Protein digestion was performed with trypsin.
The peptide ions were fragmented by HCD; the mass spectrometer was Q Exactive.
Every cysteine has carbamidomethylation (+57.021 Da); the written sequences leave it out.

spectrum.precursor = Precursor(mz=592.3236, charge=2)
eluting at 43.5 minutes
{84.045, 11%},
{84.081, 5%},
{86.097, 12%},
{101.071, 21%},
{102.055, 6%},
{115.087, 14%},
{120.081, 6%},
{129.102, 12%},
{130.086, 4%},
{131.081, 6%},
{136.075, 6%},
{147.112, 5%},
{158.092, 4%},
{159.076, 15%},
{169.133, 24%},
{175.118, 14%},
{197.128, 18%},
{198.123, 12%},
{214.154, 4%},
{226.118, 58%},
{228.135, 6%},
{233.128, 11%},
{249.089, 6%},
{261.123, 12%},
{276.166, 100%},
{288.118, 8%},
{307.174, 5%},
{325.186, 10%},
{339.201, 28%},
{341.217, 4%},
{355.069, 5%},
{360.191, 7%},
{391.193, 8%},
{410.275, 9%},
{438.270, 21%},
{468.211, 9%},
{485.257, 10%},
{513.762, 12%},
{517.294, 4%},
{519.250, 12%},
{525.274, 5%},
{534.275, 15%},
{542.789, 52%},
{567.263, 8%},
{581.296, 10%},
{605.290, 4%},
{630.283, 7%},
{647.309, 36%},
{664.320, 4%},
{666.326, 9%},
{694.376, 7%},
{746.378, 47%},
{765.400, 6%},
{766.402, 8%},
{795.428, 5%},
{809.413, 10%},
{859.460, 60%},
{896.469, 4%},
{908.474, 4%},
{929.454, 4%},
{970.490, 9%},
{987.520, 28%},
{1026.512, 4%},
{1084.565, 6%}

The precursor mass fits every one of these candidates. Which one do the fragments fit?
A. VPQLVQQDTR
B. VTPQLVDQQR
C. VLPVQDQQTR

A fits best. b and y ions matched in the spectrum: 14 for A, 3 for B and 6 for C.

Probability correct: 99%
Fragment annotation: immonium Q-NH3 = 84.045 | immonium L/I = 86.097 | immonium Q = 101.071 | y1-NH3 = 158.092 | a2 = 169.133 | y1 = 175.118 | b2 = 197.128 | internal PQ-CO = 198.123 | internal PQ = 226.118 | internal VQ = 228.135 | y2 = 276.166 | b3-H2O = 307.174 | b3 = 325.186 | internal PQL = 339.201 | internal QLV = 341.217 | y3 = 391.193 | a4 = 410.275 | b4 = 438.270 | y8-H2O++ = 485.257 | y4 = 519.250 | y9-NH3++ = 534.275 | y9++ = 542.789 | y5-NH3 = 630.283 | y5 = 647.309 | y6 = 746.378 | y7 = 859.460 | b8 = 908.474 | y8-NH3 = 970.490 | y8 = 987.520 | y9 = 1084.565